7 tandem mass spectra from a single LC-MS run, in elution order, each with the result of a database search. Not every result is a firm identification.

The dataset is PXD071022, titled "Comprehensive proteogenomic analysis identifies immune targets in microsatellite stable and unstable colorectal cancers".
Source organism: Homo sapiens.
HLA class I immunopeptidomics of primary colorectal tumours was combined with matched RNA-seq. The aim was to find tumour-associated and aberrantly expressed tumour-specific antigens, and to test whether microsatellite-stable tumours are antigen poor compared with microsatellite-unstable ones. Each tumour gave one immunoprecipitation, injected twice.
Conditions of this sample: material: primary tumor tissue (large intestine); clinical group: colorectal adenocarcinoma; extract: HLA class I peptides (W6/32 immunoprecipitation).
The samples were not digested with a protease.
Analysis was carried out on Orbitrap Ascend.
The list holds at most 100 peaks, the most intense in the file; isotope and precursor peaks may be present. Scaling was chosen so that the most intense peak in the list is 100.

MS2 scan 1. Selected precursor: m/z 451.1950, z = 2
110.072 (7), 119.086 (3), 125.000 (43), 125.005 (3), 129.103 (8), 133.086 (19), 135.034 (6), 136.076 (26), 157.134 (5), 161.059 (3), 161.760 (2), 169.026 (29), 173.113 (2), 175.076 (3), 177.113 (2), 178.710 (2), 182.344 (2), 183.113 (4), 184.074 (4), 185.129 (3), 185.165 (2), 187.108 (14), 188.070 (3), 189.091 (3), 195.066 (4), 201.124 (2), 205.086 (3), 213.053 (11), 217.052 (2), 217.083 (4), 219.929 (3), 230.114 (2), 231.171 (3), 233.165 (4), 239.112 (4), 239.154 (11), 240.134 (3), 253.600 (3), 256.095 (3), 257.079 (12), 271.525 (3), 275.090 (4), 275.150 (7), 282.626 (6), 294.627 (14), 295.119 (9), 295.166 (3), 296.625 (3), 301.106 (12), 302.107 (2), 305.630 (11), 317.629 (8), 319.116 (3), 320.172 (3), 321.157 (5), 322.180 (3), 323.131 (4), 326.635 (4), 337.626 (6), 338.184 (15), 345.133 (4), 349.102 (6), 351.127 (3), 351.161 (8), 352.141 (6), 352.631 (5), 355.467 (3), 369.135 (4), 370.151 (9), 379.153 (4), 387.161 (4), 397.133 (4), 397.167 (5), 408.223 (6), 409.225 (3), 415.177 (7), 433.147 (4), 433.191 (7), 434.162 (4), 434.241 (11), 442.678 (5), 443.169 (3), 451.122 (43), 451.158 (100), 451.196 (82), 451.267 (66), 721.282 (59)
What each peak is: no assignments
Candidate: none found

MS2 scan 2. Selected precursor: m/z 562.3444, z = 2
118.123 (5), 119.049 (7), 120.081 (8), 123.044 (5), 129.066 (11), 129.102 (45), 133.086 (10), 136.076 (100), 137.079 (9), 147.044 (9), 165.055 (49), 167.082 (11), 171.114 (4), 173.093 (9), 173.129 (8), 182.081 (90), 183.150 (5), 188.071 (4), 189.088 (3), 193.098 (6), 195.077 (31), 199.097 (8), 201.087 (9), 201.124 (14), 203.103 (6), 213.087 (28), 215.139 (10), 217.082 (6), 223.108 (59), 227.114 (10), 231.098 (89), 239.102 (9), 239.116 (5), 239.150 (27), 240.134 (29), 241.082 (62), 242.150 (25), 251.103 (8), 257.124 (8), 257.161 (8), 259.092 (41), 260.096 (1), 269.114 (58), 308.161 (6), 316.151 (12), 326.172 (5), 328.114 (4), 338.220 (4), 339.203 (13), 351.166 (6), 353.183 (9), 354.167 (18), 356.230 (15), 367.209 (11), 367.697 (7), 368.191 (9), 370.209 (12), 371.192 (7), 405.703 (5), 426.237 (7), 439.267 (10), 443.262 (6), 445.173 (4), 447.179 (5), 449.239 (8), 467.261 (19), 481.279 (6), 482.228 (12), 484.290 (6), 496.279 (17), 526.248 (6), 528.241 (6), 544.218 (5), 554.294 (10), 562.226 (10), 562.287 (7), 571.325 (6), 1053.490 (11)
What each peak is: no assignments
Candidate: no peptide assigned

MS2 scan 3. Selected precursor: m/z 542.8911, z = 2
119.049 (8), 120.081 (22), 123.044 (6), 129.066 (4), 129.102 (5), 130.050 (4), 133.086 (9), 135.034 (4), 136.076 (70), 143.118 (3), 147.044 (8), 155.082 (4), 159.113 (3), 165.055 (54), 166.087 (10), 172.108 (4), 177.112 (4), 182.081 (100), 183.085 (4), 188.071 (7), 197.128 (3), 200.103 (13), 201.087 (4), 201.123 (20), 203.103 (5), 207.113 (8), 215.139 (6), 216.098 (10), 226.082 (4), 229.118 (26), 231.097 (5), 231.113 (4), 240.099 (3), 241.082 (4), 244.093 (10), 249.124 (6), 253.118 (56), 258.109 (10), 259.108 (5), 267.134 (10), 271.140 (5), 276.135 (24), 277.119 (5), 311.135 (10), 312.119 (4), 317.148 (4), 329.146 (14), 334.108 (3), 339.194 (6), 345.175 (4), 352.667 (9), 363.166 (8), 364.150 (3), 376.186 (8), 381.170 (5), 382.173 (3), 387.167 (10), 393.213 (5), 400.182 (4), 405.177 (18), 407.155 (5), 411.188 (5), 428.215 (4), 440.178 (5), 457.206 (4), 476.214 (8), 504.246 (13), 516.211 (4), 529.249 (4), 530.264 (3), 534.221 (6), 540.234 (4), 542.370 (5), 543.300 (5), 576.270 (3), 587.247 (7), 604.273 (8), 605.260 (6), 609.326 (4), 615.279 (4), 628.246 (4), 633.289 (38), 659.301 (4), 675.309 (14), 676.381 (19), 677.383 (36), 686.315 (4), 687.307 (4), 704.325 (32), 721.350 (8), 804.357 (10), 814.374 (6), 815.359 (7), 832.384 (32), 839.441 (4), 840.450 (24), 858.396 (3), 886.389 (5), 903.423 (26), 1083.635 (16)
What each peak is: no assignments
Candidate: no confident match
A peptide near this m/z would explain some peaks: VEFQEAQAY/2 at m/z 542.75, with y1 182.081, b2 229.118, y2 253.118, b3 376.186, b4 504.246, b5 633.289, b6 704.325, b7 832.384, b8 903.423

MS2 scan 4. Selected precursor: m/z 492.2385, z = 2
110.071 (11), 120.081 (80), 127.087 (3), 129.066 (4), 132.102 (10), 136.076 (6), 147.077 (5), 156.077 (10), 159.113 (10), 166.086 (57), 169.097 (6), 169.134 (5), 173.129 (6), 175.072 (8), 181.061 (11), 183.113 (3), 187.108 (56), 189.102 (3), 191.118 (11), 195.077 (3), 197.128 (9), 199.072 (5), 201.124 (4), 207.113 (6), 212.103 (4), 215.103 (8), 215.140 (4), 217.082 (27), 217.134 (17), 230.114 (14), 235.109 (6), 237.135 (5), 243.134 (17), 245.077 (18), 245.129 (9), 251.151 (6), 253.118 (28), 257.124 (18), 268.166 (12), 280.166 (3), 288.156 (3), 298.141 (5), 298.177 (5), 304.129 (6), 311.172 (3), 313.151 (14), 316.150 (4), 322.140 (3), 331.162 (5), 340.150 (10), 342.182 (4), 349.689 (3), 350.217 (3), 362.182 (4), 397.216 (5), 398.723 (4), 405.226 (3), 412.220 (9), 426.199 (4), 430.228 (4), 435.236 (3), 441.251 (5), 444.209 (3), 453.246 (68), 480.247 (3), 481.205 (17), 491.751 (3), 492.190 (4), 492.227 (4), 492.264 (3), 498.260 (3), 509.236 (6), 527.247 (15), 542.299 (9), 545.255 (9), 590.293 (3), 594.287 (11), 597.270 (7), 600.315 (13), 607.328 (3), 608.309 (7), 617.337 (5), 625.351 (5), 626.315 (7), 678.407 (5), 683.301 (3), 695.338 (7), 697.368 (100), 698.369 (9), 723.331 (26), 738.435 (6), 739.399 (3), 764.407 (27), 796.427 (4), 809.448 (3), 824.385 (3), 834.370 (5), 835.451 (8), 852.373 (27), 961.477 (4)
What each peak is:
F immonium 120.081
y1 166.086
a2 187.108
b2 215.103
y2-H2O 235.109
y2 253.118
a3 288.156
b3-H2O 298.141
int. TQT-H2O 313.151
b3 316.150
y3-H2O 322.140
int. TQT 331.162
y3 340.150
b4-H2O 426.199
int. VTQT 430.228
b4 444.209
b5-H2O 527.247
b5 545.255
b6-H2O 626.315
Candidate: DVTQTVSSF
Confidence: 98%
Close rivals: none in contention
Molecular formula: C42H66N10O17 | Monoisotopic mass: 982.4607 Da | Precursor mass error: +1.7 ppm | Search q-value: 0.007 | From protein: Cilia- and flagella-associated protein 97 (CFAP97, Q9P2B7) | Residues: 84-92 | Taxon: Homo sapiens

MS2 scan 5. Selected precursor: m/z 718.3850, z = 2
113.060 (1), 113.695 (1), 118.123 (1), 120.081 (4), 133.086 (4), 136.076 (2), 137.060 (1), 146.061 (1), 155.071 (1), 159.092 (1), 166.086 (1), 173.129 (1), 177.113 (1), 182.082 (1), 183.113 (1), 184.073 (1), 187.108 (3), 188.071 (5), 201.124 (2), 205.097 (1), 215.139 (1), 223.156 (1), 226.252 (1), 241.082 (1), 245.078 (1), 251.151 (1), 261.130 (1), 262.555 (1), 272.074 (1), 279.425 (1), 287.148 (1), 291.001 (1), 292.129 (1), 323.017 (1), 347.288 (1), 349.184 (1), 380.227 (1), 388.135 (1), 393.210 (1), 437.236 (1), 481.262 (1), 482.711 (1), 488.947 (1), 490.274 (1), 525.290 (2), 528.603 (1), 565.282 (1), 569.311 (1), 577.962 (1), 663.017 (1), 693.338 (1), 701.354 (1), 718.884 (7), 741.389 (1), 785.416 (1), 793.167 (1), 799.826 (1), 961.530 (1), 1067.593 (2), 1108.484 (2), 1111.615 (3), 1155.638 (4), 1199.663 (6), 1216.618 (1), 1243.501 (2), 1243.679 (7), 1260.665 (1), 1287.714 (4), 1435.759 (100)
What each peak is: no assignments
Candidate: none found

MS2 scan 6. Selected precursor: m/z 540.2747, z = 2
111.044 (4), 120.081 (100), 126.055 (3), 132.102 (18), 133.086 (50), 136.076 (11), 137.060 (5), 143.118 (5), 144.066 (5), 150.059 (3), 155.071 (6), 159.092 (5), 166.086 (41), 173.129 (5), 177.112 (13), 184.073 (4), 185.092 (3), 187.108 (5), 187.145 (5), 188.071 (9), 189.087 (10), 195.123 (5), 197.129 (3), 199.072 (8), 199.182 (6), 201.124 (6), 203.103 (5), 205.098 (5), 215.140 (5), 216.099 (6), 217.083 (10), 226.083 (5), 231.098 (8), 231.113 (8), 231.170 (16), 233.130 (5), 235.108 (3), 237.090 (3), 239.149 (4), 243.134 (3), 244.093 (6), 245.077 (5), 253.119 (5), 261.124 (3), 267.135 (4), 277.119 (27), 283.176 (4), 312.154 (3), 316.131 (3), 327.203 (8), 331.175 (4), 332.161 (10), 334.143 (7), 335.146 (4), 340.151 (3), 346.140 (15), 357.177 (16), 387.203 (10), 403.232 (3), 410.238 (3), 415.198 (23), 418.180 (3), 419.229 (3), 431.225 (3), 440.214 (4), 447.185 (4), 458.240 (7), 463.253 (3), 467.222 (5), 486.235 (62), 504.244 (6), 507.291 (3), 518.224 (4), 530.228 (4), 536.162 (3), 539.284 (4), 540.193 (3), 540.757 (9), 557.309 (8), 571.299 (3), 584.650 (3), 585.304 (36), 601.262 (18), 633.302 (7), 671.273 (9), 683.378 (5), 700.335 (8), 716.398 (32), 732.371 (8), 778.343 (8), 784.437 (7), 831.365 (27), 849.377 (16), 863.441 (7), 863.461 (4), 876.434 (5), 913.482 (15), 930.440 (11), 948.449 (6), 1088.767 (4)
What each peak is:
F immonium 120.081
y1 132.102
Y immonium 136.076
a2 189.087
b2-H2O 199.072
b2 217.083
y2 231.170
int. PYA 332.161
b3-H2O 346.140
int. PGPY 415.198
int. PGPYA 486.235
b5 518.224
int. PGPYAV 585.304
y7 716.398
b7 778.343
b8-H2O 831.365
b8 849.377
y8 863.461
b9-H2O 930.440
b9 948.449
Candidate: DTFPGPYAVL
Confidence: 95%
Close rivals: none in contention
Molecular formula: C52H74N10O15 | Monoisotopic mass: 1078.5335 Da | Precursor mass error: +1.2 ppm | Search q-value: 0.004 | From protein: H2.0-like homeobox protein (HLX, Q14774) | Residues: 254-263 | Taxon: Homo sapiens

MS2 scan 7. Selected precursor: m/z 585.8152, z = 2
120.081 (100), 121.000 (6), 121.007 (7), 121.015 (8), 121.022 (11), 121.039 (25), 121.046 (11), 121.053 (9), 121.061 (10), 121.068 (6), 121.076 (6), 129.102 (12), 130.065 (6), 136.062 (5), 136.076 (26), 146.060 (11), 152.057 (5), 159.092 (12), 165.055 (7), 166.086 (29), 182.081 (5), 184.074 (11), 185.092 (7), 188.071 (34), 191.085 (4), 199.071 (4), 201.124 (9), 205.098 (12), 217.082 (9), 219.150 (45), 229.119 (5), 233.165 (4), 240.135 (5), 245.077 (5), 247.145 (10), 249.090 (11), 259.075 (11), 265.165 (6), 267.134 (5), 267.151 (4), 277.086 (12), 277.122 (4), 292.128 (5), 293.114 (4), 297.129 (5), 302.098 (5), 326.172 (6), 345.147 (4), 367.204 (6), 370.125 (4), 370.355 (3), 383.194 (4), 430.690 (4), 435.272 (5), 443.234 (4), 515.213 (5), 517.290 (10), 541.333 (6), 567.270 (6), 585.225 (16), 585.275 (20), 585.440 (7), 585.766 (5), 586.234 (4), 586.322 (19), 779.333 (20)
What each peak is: no assignments
Candidate: no confident match